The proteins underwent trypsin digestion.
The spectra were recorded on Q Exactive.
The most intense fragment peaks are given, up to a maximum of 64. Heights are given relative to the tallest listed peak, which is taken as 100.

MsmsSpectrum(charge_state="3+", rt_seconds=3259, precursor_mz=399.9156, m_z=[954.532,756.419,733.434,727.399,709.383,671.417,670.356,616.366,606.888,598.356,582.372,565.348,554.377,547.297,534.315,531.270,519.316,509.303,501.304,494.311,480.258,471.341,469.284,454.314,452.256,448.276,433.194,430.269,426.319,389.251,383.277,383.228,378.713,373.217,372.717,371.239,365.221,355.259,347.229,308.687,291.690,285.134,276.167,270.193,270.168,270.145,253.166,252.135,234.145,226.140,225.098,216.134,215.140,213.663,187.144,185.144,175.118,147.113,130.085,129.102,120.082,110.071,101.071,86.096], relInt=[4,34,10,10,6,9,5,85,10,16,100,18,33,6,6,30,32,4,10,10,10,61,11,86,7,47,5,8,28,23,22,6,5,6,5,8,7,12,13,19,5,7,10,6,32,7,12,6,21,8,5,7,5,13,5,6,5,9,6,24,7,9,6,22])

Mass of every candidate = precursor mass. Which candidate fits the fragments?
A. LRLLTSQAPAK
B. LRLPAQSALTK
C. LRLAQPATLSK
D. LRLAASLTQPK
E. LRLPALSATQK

C fits best. Totals of matched b and y ions: 3 for A, 4 for B, 13 for C, 5 for D and 3 for E.

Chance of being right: 0.99
Interpreted peaks:
immonium L/I 86.096
immonium Q 101.071
y1-H2O 129.102
y1-NH3 130.085
y1 147.113
internal-TL-CO 187.144
internal-TL 215.140
y2-H2O 216.134
y2 234.145
internal-PAT-H2O 252.135
b2-NH3 253.166
internal-PAT 270.145
b2 270.193
b5 2+ 291.690
y6 2+ 308.687
y3 347.229
y7 2+ 372.717
internal-PATL 383.228
b3 383.277
a4 426.319
y4-H2O 430.269
y4 448.276
b4 454.314
y5-H2O 501.304
y5 519.316
y10-NH3 2+ 534.315
a5 554.377
b5-NH3 565.348
b5 582.372
y6-H2O 598.356
y6 616.366
y7-NH3 727.399
b7-NH3 733.434